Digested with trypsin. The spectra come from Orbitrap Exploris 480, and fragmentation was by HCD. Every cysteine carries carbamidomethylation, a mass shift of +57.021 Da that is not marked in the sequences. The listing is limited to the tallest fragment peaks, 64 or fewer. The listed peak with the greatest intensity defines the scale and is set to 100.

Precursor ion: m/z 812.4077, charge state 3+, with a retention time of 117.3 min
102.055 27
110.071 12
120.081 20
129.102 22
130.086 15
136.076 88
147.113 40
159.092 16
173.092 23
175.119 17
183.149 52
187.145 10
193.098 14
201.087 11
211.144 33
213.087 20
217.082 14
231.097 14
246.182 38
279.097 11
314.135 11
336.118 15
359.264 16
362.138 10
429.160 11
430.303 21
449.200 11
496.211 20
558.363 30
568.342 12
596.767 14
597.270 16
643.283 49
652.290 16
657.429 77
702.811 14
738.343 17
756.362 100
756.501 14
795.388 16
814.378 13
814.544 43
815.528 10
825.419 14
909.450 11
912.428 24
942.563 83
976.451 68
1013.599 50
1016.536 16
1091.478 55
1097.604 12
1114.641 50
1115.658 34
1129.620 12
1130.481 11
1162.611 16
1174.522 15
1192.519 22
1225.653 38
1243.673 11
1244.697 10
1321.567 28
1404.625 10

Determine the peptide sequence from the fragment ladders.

For the precursor at m/z 812.4077 in charge state 3+, the neutral mass is 2434.201 Da.

y-ion series, C-terminus onward, starting at 19.018 (water plus a proton):
y1 147.113: +128.095 = K
y2 246.182: +99.069 = V
y3 359.264: +113.082 = L/I
y4 430.303: +71.039 = A
y5 558.363: +128.060 = Q
y6 657.429: +99.066 = V
y7 756.501: +99.072 = V
y ion 942.563: +186.062 = perhaps W, or A + D, or E + G (order unknown)
y ion 1013.599: +71.036 = A
y ion 1114.641: +101.042 = T
y ion 1243.673: +129.032 = E
Difference between MH+ and the last y ion: 1191.54 = an unread stretch

b ions read from the N-terminal end; the starting point is a proton (1.007):
b ion 496.211: +495.204 = an unread stretch
b ion 643.283: +147.072 = F
b ion 756.362: +113.079 = L/I
b ion 976.451: +220.089 = perhaps G + Y (order unknown)
b ion 1091.478: +115.027 = D
b ion 1192.519: +101.041 = T
b ion 1321.567: +129.048 = E

Result: [495.204 Da]FL[220.089 Da]DTETA[186.062 Da]VVQALVK, incomplete where a mass is shown. Any L could be I.

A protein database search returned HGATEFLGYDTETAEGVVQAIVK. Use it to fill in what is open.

495.204 Da is HGATE, whose residues add up to 495.208.
220.089 Da is GY, whose residues add up to 220.085.
186.062 Da is EG, whose residues add up to 186.064.
Whole peptide: calculated 2434.202 Da, measured 2434.201.

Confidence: 0.99
Peaks accounted for:
m/z 147.113: y1
m/z 246.182: y2
m/z 359.264: y3
m/z 430.303: y4
m/z 558.363: y5
m/z 657.429: y6
m/z 756.501: y7
m/z 942.563: y9
m/z 1013.599: y10
m/z 1114.641: y11
m/z 1243.673: y12
m/z 496.211: b5
m/z 643.283: b6
m/z 756.362: b7
m/z 976.451: b9
m/z 1091.478: b10
m/z 1192.519: b11
m/z 596.767: b11++
m/z 1321.567: b12
m/z 129.102: y1-H2O
m/z 130.086: y1-NH3
m/z 1097.604: y11-NH3
m/z 738.343: b7-H2O
m/z 795.388: b8-H2O
m/z 1174.522: b11-H2O
m/z 652.290: b12-H2O++
m/z 1404.625: b13-H2O
m/z 702.811: b13-H2O++
m/z 173.092: int AT
m/z 201.087: int AE
m/z 213.087: int TE-H2O
m/z 217.082: int DT
m/z 231.097: int TE
m/z 279.097: int YD
m/z 336.118: int GYD
m/z 449.200: int ATEF
m/z 102.055: imm. E
m/z 110.071: imm. H
m/z 120.081: imm. F
m/z 136.076: imm. Y
m/z 597.270: b11++ isotope